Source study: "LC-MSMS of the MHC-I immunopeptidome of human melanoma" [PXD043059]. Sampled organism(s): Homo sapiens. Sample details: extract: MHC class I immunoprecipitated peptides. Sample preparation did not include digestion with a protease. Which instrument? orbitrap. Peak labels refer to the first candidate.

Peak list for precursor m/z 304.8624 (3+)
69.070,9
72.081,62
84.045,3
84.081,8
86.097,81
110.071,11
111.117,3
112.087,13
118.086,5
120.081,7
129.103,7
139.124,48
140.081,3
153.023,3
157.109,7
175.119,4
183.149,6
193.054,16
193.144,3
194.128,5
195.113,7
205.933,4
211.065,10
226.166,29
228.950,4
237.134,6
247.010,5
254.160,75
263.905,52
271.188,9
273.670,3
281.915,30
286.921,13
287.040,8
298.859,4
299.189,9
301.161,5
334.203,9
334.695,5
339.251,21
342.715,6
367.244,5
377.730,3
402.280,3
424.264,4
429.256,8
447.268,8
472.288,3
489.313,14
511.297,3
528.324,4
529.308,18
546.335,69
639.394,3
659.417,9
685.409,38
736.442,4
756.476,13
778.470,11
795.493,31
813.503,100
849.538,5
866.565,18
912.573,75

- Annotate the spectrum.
  y1 = 118.09 | y3 = 402.28 | y4 = 489.31 | y5 = 546.34 | y5++ = 273.67 | y6 = 659.42 | y7 = 756.48 | b2 = 254.16 | b3 = 367.24 | b4 = 424.26 | b5 = 511.30 | b6++ = 334.20 | b7 = 795.49 | y4-NH3 = 472.29 | y5-H2O = 528.32 | y5-NH3 = 529.31 | b2-NH3 = 237.13 | b3-H2O++ = 175.12 | b7-NH3 = 778.47 | a2 = 226.17 | a3 = 339.25 | precursor-H2O+++ = 298.86 | precursor-NH3+++ = 299.19 | precursor = 912.57 | int GSR = 301.16 | int GSRK = 429.26 | int PIGSRK = 639.39 | immonium V = 72.08 | immonium K-NH3 = 84.08 | immonium L/I = 86.10 | immonium R-NH3 = 112.09

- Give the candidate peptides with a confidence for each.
  RPIGSRKV
Match confidence: confident

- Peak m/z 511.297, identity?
  At m/z 511.297 the ion is b5, which denotes the first 5 residues (RPIGS), charge 1+.

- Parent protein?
  RNA-binding protein 12 (RBM12, Q9NTZ6), residues 920 to 927.

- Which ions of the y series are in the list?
  y1, y3, y4, y5, y6 and y7.